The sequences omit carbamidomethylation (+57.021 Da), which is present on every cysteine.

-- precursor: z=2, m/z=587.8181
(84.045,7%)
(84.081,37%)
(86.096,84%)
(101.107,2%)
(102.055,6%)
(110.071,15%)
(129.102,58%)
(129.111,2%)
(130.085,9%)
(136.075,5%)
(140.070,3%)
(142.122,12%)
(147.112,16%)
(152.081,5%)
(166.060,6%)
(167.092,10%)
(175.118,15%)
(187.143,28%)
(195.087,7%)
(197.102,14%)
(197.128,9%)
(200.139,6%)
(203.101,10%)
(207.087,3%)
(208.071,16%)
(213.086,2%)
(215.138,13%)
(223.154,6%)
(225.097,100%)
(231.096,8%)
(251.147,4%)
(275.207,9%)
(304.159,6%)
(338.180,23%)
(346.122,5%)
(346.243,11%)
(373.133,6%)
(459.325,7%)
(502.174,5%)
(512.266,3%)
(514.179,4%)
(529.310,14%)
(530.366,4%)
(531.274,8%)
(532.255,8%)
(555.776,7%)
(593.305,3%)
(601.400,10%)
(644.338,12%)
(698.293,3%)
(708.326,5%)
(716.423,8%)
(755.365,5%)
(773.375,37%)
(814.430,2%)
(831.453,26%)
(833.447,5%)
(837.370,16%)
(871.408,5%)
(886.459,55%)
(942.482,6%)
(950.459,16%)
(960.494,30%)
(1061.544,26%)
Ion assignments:
y1 +K: 147.112
y2 +K: 275.207
y3 +A: 346.243
y4 +L: 459.325
y5 +A: 530.366
y6 +A: 601.400
y7 +D: 716.423
y8 +D: 831.453
y9 +E: 960.494
y10 +T: 1061.544
y10^2: 531.274
b2 +IT: 215.138
y1-18: 129.102
y1-17: 130.085
y8-17: 814.430
y9-18: 942.482
b2-18: 197.128
b7-18: 698.293
a2: 187.143
int(TED): 346.122
int(DDAA): 373.133
imm(E-18): 84.045
imm(K-17): 84.081
imm(L/I): 86.096
imm(K): 101.107
imm(E): 102.055
Potential peptides:
1. ITEDDAALAKK: very strong, 99%
PTMs: none | Calculated monoisotopic mass: 1173.6241 Da | Precursor error: -2.1 ppm | Explained intensity: 47% | Backbone bonds with an ion: 10 of 10 | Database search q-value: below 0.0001 | Neutral mass: 1173.622 Da | Residues whose order the peaks leave open: none

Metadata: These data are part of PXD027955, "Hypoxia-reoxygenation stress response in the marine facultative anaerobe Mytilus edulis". The sample was prepared from Mytilus edulis. Recorded for this sample: material: digestive gland mitochondria; extract: phosphoprotein enrichment; treatment: normoxic control. Peptides were generated by digestion with trypsin. Instrument of acquisition: Q Exactive.